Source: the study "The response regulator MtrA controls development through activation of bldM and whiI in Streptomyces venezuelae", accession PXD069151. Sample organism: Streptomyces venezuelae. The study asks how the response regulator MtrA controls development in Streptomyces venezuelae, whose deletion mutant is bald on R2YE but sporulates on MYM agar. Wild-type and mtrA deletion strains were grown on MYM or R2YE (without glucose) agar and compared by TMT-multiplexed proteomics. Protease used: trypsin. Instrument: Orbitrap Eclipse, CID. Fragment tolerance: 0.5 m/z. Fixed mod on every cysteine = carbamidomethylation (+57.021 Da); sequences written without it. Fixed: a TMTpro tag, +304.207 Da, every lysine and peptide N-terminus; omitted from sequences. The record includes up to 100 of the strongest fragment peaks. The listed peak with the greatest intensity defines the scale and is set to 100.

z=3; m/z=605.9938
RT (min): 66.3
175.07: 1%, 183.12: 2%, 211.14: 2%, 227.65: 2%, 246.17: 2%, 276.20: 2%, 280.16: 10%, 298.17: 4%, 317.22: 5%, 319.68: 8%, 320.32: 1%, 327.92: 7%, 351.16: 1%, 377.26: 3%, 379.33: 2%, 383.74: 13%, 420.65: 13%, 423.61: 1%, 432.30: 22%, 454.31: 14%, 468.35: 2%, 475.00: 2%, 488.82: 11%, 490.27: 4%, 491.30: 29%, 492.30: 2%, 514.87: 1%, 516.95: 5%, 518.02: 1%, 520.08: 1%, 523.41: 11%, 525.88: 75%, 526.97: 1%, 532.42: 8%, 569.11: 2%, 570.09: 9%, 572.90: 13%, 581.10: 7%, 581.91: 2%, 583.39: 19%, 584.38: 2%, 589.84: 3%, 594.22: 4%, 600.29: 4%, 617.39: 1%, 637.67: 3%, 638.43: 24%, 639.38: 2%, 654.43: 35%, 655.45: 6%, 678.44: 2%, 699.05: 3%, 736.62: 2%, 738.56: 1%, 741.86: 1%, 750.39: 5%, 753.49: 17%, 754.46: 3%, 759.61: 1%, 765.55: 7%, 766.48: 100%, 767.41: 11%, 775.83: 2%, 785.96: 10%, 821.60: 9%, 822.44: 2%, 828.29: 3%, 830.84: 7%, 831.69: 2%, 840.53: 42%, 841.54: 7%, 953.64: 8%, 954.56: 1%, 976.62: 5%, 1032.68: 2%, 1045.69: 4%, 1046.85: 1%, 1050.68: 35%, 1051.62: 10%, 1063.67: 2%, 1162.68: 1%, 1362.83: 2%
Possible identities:
  DAFQPLSVAEHAAR, probability 0.99
Chemical formula: C74[13C]7H127N21[15N]2O24
Precursor mass error: -0.2 ppm
Cleavages seen: 13 of 13
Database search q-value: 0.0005
Peak annotations:
- y3, 317.22
- y6++, 327.92
- y7++, 377.26
- b4++, 383.74
- y8++, 420.65
- b5++, 432.30
- y4, 454.31
- b6++, 488.82
- b2, 491.30
- b2 iso1, 492.30
- y10-H2O++, 516.95
- b7-H2O++, 523.41
- y10++, 525.88
- b7++, 532.42
- b8-H2O++, 572.90
- y11-H2O++, 581.10
- y5, 583.39
- y5 iso1, 584.38
- y11++, 589.84
- precursor-H2O+++, 600.29
- b3, 638.43
- b3 iso1, 639.38
- y6, 654.43
- y6 iso1, 655.45
- y13++, 699.05
- b11++, 750.39
- y7, 753.49
- y7 iso1, 754.46
- b4, 766.48
- b4 iso1, 767.41
- b12++, 785.96
- b13++, 821.60
- y8, 840.53
- y8 iso1, 841.54
- y9, 953.64
- y9 iso1, 954.56
- b6, 976.62
- b7-H2O, 1045.69
- b7-H2O iso1, 1046.85
- y10, 1050.68
- y10 iso1, 1051.62
- b7, 1063.67
- b10, 1362.83